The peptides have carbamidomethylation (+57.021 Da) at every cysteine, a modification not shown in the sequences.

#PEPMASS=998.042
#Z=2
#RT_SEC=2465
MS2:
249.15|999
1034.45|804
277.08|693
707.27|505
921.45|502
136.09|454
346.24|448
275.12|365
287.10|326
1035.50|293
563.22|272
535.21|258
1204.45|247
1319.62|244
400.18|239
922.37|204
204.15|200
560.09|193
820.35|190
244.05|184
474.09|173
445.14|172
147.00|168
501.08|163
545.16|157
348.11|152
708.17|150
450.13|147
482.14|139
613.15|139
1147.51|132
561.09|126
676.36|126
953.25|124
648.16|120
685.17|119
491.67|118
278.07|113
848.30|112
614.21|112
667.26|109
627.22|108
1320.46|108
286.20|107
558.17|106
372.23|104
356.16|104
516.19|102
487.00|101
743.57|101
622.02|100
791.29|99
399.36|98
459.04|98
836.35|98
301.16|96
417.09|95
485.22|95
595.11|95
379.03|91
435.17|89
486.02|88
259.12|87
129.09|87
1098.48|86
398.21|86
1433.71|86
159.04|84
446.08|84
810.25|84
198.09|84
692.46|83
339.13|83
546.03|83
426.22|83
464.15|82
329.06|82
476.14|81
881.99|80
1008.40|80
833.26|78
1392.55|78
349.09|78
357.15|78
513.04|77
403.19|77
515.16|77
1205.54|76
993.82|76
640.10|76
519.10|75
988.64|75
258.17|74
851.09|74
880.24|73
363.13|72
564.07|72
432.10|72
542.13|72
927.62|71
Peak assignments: 147.00 (y1) | 204.15 (y2) | 249.15 (a2) | 258.17 (y3-NH3) | 259.12 (b2-H2O) | 275.12 (y3) | 277.08 (b2) | 329.06 (y4-NH3) | 346.24 (y4) | 348.11 (b3) | 417.09 (b4-H2O) | 435.17 (b4) | 445.14 (y5) | 464.15 (a5) | 474.09 (b5-H2O) | 535.21 (a6) | 542.13 (y6-H2O) | 545.16 (b6-H2O) | 560.09 (y6) | 563.22 (b6) | 564.07 (b6 isotope) | 676.36 (b7) | 707.27 (y7) | 708.17 (y7 isotope) | 791.29 (b8) | 820.35 (y8) | 848.30 (b9) | 851.09 (y18-H2O 2+) | 921.45 (y9) | 922.37 (y9 isotope) | 1034.45 (y10) | 1035.50 (y10 isotope) | 1147.51 (y11) | 1204.45 (y12) | 1205.54 (y12 isotope) | 1319.62 (y13) | 1320.46 (y13 isotope)
ID: YIASGAIDGIITIFDVAAGK
Match probability: 99%
Mods: none
Molecular formula: C92H147N21O28
Theoretical neutral mass: 1994.0724 Da
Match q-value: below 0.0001
Order taken from the database: Y1-I2, G5-A6

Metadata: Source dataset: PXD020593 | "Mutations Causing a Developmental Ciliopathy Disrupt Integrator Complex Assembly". Organisms in this study: Drosophila melanogaster and Homo sapiens. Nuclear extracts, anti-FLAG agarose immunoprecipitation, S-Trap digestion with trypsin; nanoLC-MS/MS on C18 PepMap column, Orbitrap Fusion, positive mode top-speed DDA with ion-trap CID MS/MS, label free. The sample: strain: S2. Proteolysis: trypsin. Spectra from Orbitrap Fusion. Fragments were measured at unit resolution, so match them within 0.5 m/z.